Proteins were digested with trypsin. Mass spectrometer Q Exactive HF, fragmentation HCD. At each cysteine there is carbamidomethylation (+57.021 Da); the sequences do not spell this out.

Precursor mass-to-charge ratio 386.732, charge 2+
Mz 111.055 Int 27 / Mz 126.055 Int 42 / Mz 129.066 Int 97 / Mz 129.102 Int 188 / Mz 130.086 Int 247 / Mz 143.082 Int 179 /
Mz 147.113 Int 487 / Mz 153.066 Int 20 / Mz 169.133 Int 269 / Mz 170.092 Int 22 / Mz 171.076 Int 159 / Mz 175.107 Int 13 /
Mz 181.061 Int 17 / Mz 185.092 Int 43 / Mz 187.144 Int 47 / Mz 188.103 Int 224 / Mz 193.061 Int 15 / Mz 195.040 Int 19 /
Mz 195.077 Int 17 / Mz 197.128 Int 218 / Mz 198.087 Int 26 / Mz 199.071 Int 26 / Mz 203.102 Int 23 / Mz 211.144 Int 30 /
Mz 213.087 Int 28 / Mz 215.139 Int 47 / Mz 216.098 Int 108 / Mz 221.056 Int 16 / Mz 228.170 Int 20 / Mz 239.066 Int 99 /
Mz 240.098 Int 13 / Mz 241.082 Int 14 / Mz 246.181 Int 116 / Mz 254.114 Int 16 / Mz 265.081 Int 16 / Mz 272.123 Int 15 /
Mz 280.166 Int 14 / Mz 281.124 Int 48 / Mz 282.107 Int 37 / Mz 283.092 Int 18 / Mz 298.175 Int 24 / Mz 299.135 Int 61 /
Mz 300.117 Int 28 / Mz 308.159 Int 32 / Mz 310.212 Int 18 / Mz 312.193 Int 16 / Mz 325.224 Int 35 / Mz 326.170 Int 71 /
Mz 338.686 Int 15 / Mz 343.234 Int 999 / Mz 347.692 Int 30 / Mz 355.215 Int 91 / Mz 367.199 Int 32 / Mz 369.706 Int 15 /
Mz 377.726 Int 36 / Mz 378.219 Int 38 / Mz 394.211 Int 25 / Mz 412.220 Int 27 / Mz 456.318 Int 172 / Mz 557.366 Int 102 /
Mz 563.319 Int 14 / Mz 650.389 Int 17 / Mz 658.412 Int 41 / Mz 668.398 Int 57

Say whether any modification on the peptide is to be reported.
Modifications to report: none.

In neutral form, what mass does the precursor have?
771.449 Da; that is (m/z − 1.00728) times 2.

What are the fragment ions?
129.102  y1-H2O
130.086  y1-NH3
147.113  y1
169.133  internal-PV-CO
175.107  internal-TT-CO
185.092  internal-TT-H2O
187.144  internal-TI-CO
188.103  a2
197.128  internal-PV
198.087  b2-H2O
199.071  b2-NH3
203.102  internal-TT
211.144  internal-IP
215.139  internal-TI
216.098  b2
228.170  y2-H2O
246.181  y2
299.135  b3-H2O
300.117  b3-NH3
310.212  internal-IPV
312.193  internal-TIP
325.224  y3-H2O
343.234  y3
377.726  p-H2O²⁺
378.219  p-NH3²⁺
412.220  b4-H2O
456.318  y4
557.366  y5
658.412  y6

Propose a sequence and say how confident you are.
1. NTTIPVK | 0.99

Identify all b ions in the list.
b2.

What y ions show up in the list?
y1, y2, y3, y4, y5 and y6.

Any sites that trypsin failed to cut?
No.